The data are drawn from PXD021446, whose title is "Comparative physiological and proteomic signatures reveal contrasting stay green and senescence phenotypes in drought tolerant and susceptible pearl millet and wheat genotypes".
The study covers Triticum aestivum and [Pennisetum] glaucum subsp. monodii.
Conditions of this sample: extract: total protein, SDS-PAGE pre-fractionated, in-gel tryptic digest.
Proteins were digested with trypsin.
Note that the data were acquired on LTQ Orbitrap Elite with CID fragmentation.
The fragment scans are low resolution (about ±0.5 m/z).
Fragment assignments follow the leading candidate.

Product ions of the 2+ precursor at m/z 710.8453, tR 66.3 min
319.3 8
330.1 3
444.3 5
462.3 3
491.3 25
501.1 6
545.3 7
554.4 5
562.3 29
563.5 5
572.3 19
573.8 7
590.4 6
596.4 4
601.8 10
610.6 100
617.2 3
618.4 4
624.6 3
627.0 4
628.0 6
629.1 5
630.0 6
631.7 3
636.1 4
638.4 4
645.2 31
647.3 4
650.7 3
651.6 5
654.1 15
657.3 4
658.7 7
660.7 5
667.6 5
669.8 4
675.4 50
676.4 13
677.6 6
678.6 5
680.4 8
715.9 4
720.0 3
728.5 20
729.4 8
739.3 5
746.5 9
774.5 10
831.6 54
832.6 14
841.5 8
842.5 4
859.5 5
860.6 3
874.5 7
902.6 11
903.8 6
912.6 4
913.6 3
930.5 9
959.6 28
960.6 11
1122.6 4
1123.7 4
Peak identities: y3+ 319.3, b5-H2O+ 444.3, b5+ 462.3, y5+ 491.3, y6-NH3+ 545.3, y6+ 562.3, y6+ 13C 563.5, b7-H2O+ 572.3, b7+ 590.4, y13++ 610.6, y14-H2O++ 645.2, b8+ 647.3, y14++ 654.1, y7+ 675.4, y7+ 13C 676.4, b9-H2O+ 728.5, b9-H2O+ 13C 729.4, b9+ 746.5, y8+ 774.5, y9+ 831.6, y9+ 13C 832.6, b10-H2O+ 841.5, b10-H2O+ 13C 842.5, b10+ 859.5, b10+ 13C 860.6, y10+ 902.6, b11-H2O+ 912.6, b11+ 930.5, y11+ 959.6, y11+ 13C 960.6, y12+ 1122.6
Putative peptide: GGSPYGAGVLAGDGSR (confidence 0.99)
Chemical formula: C59H93N19O22; Mass error: +1.3 ppm; Matched intensity: 76%; Bonds covered: 11 of 15; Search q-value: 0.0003; From protein: NAD(P)H dehydrogenase (quinone) (LOC123043477, A0A3B5XXJ2); Neutral mass: 1419.676 Da; Order not shown by the fragments: G12-D13, G14-R16